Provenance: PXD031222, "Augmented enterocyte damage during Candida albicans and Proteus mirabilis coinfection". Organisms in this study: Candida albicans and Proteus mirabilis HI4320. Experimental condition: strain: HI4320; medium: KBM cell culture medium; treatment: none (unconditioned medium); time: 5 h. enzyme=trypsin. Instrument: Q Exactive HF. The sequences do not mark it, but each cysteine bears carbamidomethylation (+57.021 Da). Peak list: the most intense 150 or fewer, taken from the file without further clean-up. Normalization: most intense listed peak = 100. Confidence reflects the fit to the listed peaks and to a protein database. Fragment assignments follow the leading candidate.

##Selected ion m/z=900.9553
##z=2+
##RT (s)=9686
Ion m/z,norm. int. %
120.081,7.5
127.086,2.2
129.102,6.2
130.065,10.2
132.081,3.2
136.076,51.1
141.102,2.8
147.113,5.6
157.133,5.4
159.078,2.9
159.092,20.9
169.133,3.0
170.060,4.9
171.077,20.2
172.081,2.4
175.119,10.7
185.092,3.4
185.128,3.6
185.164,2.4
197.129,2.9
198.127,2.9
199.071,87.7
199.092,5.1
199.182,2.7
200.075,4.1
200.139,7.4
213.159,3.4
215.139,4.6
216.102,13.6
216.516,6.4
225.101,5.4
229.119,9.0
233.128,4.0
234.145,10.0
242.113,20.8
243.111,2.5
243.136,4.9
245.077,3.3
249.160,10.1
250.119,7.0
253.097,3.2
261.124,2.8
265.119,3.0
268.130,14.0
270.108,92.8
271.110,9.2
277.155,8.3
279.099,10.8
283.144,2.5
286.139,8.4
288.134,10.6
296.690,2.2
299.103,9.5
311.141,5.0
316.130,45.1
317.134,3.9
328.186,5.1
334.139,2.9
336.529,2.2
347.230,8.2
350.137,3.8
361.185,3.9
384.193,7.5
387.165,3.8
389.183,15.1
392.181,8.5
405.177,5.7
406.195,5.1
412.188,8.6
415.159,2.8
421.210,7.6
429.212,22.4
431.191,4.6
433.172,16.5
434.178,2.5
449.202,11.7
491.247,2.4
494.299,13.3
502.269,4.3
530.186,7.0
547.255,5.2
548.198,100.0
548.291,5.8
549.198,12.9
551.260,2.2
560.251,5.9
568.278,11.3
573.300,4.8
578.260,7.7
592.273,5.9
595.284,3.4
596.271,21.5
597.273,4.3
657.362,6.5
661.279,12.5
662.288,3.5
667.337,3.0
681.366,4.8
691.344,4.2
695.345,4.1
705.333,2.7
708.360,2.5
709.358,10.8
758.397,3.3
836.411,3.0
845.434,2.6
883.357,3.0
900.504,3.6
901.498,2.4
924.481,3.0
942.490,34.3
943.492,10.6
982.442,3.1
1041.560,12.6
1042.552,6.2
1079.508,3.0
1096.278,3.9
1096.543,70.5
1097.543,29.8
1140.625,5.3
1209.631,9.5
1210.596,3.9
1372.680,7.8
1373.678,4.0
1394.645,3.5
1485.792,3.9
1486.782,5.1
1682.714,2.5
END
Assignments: 175.119 y1 +R, 361.185 y3 +GE, 595.284 y5 +AY, 708.360 y6 +L, 836.411 y7 +Q, 1096.543 y9 +PY, 1209.631 y10 +I, 1372.680 y11 +Y, 1485.792 y12 +L, 316.130 b2 +WE, 429.212 b3 +L, 592.273 b4 +Y, 578.260 y5-NH3, 691.344 y6-NH3, 491.247 y8-H2O++, 1079.508 y9-NH3, 288.134 a2, 350.137 YGE internal, 389.183 PYQ internal, 406.195 ELY internal, 502.269 IPYQ internal, 573.300 PYQLA internal, 136.076 imm(Y), 159.092 imm(W), 317.134 b2 M+1, 1097.543 y9 M+1, 1373.678 y11 M+1
Putative peptide: WELYIPYQLAYGER
Certainty: firm, 99%
Modifications: none | Molecular formula: C87H121N19O23 | Calculated mass: 1799.8883 Da | Precursor error: +4.3 ppm | Matched intensity: 28% | Bonds covered: 9 of 13 | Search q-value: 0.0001 | Protein match: Peptidyl-prolyl cis-trans isomerase (fklB, B4F285) | Protein's organism: Proteus mirabilis | Neutral mass: 1799.896 Da | Stretches of unproven order: W1-E2, P6-Y7, A10-Y11, G12-E13